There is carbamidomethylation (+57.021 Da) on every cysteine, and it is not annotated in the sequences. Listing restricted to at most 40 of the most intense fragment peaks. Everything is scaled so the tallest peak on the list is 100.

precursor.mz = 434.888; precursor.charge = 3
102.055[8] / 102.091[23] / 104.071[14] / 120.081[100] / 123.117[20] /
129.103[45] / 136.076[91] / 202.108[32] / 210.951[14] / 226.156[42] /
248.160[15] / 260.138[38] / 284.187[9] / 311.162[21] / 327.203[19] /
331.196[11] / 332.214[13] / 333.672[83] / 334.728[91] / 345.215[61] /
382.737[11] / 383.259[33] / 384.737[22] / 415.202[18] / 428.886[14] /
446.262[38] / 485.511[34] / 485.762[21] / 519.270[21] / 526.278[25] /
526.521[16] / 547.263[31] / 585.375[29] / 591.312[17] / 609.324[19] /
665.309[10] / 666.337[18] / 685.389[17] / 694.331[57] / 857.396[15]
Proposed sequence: GERGFFYTPKT
Assignment confidence: almost certain, 99%
Molecular formula: C61H87N15O17; Calculated mass: 1301.6404 Da; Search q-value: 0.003; Order not shown by the fragments: G1-F5, K10-T11
Interpreted peaks:
| m/z | ion |
|---|---|
| 102.06 | y1-H2O+ |
| 120.08 | Imm-F |
| 136.08 | Imm-Y |
| 248.16 | y2+ |
| 327.20 | y3-H2O+ |
| 345.22 | y3+ |
| 428.89 | precursor-H2O+++ |
| 446.26 | y4+ |
| 519.27 | a5+ |
| 547.26 | b5+ |
| 591.31 | y5-H2O+ |
| 609.32 | y5+ |
| 666.34 | a6+ |
| 694.33 | b6+ |
| 857.40 | b7+ |

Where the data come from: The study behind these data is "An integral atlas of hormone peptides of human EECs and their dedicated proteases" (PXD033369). The material is from Homo sapiens. Recorded for this sample: genotype: wild type. The spectra come from peptides that were not subjected to protease digestion. MS/MS acquired on Orbitrap Exploris 480.